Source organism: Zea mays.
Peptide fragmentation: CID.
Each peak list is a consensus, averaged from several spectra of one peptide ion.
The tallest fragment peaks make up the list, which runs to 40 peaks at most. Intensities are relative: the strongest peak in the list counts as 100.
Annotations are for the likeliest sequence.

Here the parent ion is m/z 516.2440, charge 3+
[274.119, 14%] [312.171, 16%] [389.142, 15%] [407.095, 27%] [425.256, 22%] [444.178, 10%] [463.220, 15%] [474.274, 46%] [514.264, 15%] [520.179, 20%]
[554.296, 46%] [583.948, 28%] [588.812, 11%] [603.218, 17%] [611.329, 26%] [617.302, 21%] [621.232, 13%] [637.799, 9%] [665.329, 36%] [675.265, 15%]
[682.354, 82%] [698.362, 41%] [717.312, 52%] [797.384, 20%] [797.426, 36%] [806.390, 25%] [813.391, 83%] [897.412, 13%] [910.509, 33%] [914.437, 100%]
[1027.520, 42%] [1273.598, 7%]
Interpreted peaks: 312.171 (y2); 425.256 (y3); 554.296 (y4); 682.354 (y5); 813.391 (y6); 914.437 (y7); 1027.520 (y8); 514.264 (y8++); 717.312 (y11++); 274.119 (b2); 389.142 (b3); 520.179 (b4); 665.329 (y5-NH3); 897.412 (y7-NH3); 407.095 (internal-C[Carbamidomethyl]N[Deamidated]M)
Assignment: IC[Carbamidomethyl]N[Deamidated]MLTMQELHR (almost certain, 99%)
Formula: C63H107N19O20S3 | Calculated mass: 1545.7102 Da | Intensity explained: 61% | Bond coverage: 10 of 11 | Residues whose order the peaks leave open: H11-R12